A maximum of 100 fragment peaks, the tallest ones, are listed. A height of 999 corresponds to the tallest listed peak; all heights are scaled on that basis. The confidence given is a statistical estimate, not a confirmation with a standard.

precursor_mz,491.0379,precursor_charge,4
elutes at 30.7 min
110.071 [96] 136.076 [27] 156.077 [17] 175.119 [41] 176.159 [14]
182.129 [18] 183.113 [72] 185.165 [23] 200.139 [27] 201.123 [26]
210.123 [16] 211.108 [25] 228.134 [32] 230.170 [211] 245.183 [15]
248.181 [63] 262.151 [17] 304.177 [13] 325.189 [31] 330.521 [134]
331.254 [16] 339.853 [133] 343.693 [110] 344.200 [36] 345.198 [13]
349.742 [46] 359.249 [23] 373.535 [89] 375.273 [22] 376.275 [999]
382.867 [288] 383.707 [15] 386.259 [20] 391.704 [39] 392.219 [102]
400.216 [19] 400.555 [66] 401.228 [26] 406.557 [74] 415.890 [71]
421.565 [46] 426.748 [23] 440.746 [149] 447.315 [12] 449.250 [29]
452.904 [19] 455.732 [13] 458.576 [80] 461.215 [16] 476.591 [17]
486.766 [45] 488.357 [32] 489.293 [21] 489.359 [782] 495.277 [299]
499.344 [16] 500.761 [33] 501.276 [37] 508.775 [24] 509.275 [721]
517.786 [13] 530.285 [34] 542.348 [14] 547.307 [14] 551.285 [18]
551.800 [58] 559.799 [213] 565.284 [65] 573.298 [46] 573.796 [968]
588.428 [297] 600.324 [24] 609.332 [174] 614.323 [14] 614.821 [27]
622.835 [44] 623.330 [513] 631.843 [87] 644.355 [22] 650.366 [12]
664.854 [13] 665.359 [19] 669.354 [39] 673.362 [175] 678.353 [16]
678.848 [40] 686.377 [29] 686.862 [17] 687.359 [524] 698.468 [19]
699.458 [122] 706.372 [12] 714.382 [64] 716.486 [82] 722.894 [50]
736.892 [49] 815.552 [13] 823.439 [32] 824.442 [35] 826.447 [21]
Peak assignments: {"y1": 376.275, "y2": 489.359, "y2++": 245.183, "y3": 588.428, "y4": 716.486, "y5": 815.552, "b4": 686.377, "b4++": 343.693, "b5++": 392.219, "b6++": 440.746, "b7++": 509.275, "b7+++": 339.853, "b8++": 573.796, "b8+++": 382.867, "b9++": 623.330, "b9+++": 415.890, "b10++": 687.359, "b10+++": 458.576, "b11++": 736.892, "y1-NH3": 359.249, "y4-NH3": 699.458, "b4-NH3": 669.354, "b5-NH3++": 383.707, "b7-NH3++": 500.761, "b8-NH3++": 565.284, "b9-H2O++": 614.323, "b9-NH3++": 614.821, "b10-H2O++": 678.353, "b10-NH3++": 678.848, "internal VQ-CO": 200.139, "internal VQ": 228.134, "internal PPHE": 461.215, "imm H": 110.071, "tag ion": 230.170}
Match: (tmt)-NGERPPHEVQVIK(tmt) (99%)
Modified residues: a TMT 6/10/11-plex tag on the N-terminus and a TMT 6/10/11-plex tag on K13
Molecular formula: C81[13C]8H147N23[15N]2O24
Error: -1.8 ppm
Explained intensity: 70%
Cleavages seen: 9 of 12
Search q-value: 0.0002
Protein: RNA helicase aquarius (Aqr, Q8CFQ3)
Protein positions: 1348-1360
Organism: Mus musculus

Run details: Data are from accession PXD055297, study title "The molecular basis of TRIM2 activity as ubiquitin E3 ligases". Species in the dataset: Homo sapiens and Mus musculus. Sample conditions: method: TMT isobaric labelling, high pH reversed-phase fractionation, nanoLC-MS/MS DDA; fraction: fraction 10. Peptides were produced with trypsin as the protease. Fragmentation by HCD.